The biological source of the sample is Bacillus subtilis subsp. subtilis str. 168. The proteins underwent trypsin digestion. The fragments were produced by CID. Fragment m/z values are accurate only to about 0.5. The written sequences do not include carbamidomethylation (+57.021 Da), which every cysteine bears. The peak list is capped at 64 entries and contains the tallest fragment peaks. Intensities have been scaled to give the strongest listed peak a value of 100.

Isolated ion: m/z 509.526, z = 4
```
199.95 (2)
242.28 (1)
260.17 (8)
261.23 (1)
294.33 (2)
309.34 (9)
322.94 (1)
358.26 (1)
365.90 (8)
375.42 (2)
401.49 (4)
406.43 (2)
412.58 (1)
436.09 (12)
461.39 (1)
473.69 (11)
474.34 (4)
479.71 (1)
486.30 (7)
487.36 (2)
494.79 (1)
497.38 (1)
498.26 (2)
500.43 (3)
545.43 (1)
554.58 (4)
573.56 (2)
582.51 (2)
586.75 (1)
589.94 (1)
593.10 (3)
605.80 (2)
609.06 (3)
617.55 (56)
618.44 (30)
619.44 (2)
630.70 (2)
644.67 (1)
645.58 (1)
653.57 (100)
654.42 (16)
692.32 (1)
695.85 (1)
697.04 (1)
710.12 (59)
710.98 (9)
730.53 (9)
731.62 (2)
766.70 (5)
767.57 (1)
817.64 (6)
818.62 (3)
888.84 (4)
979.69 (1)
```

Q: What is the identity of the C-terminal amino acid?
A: Lysine [K].

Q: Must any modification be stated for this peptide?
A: Negative.

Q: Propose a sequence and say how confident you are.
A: {"NREISEHIPSAALIEDIK": 0.99}

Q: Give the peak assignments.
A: y2 (260.17), y5²⁺ (309.34), y3 (375.42), y7²⁺ (401.49), b12³⁺ (436.09), y13-H2O³⁺ or b13³⁺ (473.69), y4-H2O (486.30), b10-H2O²⁺ (573.56), b11-H2O²⁺ (609.06), y5 (617.55), y5 isotope (618.44), b12²⁺ (653.57), b13²⁺ (710.12), y6 (730.53), y6 isotope (731.62), b14²⁺ (766.70), b16²⁺ (888.84)